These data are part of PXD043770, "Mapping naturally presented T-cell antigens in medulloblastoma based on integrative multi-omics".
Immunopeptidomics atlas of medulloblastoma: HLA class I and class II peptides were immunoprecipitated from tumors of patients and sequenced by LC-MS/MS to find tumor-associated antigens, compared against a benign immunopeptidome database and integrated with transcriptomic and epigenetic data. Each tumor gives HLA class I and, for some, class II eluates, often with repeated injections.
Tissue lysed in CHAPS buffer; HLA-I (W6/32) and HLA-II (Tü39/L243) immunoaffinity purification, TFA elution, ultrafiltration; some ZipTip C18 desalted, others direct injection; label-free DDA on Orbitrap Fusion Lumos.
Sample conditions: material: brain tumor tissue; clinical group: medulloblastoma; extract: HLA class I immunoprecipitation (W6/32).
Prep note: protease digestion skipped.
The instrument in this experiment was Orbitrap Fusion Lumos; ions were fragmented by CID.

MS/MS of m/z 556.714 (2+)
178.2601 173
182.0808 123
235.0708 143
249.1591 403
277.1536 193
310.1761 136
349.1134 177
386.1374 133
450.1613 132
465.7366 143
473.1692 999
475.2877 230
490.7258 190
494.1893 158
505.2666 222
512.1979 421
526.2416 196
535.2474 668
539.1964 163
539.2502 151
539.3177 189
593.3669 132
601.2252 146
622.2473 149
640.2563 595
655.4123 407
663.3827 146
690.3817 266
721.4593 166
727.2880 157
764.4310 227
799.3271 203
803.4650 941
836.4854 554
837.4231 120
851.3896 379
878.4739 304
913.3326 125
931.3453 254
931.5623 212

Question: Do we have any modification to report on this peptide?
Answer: Yes, it has cyclisation to pyroglutamate on the N-terminus and oxidation on M9.

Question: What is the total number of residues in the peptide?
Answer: 10 residues.

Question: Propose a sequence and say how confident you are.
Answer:
#1 (pyro)-QSDPTQSGM(ox)Y: 99%

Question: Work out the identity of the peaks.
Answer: 182.0808 y1; 386.1374 y3; 473.1692 y4; 601.2252 y5; 799.3271 y7; 512.1979 b5; 640.2563 b6; 727.2880 b7; 931.3453 b9; 494.1893 b5-H2O; 622.2473 b6-H2O; 913.3326 b9-H2O
Another precursor seems to contribute: YLDKGILKY/2 at m/z 556.82, with 277.1536 b2; 310.1761 y2; 593.3669 y5; 690.3817 b6; 721.4593 y6; 803.4650 b7; 836.4854 y7; 931.5623 b8